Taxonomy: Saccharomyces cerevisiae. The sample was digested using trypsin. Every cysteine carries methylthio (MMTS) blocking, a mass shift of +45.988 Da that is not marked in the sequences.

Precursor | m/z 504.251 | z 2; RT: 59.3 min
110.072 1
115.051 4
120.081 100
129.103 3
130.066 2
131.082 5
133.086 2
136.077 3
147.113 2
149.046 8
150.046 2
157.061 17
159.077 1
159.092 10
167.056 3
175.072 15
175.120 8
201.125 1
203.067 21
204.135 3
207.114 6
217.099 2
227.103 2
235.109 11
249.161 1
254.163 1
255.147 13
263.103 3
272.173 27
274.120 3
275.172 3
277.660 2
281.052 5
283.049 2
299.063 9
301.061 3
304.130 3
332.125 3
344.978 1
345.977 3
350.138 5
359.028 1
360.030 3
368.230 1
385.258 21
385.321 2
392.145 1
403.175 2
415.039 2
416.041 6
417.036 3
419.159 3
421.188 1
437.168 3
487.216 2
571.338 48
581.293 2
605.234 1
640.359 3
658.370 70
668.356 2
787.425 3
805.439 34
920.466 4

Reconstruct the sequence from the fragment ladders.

The precursor ion at m/z 504.251 carries charge 2+, so its neutral mass is 1006.487 Da.

y ions: C-terminus first, starting mass water plus a proton (19.018):
y1 175.120: +156.102 = R
y2 272.173: +97.053 = P
y3 385.258: +113.085 = L/I
y4 571.338: +186.080 = W
y5 658.370: +87.032 = S
y6 805.439: +147.069 = F
y7 920.466: +115.027 = D
Last y ion to MH+: 87.03 = S

In the b series, reading runs from the N-terminus and begins at a proton (1.007):
b2 203.067: +202.060 = possibly A + M, or D + S
b3 350.138: +147.071 = F
b4 437.168: +87.030 = S

The peptide SDFSWLPR is the match, with a theoretical mass of 1006.487 Da. Telling L from I takes more than these masses.

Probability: 99%
Assignments: 120.081 imm F, 658.370 y5, 571.338 y4, 805.439 y6, 272.173 y2, 203.067 b2, 385.258 y3, 175.072 a2, 255.147 y2-NH3, 235.109 int FS, 159.092 imm W, 175.120 y1, 207.114 int FS-CO, 350.138 b3, 920.466 y7, 274.120 int SW, 419.159 b4-H2O, 787.425 y6-H2O, 332.125 b3-H2O, 263.103 int DF, 640.359 y5-H2O, 437.168 b4, 217.099 int FS-H2O, 277.660 y4-NH3++, 403.175 int FSW-H2O, 368.230 y3-NH3, 254.163 y2-H2O, 605.234 b5-H2O, 421.188 int FSW